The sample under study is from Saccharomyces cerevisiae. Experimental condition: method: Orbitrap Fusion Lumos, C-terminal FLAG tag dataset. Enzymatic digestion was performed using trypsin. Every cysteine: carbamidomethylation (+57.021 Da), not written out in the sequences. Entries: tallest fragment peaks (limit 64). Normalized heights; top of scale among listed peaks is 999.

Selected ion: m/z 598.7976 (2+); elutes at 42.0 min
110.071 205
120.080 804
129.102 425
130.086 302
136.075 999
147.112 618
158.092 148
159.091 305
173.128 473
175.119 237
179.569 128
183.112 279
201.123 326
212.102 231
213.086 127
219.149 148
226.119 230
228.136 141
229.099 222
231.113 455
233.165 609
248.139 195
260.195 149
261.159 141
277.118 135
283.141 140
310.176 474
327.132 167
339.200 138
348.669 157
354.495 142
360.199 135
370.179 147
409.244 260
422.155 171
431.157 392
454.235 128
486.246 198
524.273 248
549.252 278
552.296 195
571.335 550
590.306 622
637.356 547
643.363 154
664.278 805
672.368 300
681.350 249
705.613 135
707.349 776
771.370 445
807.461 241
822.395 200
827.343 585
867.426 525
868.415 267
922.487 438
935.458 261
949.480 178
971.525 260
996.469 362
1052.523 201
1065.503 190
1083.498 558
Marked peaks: y1 +K 147.112, y2 +L 260.195, y4 +EY 552.296, y5 +E 681.350, y6 +W 867.426, y7 +E 996.469, y8 +S 1083.498, b2 +LS 201.123, y1-H2O 129.102, y1-NH3 130.086, y8-H2O 1065.503, b2-H2O 183.112, a2 173.128, int. EEY 422.155, immonium Y 136.075, immonium W 159.091
Shortlist:
1. LSEWEEYLK - almost certain
Modifications: none
Calculated mass: 1195.5761 Da
Mass error: +3.8 ppm
Bonds covered: 7 of 8
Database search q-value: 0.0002
Protein match: Condensin complex subunit 1 (YCS4, Q06156)
Taxon: Saccharomyces cerevisiae
Order not shown by the fragments: E6-Y7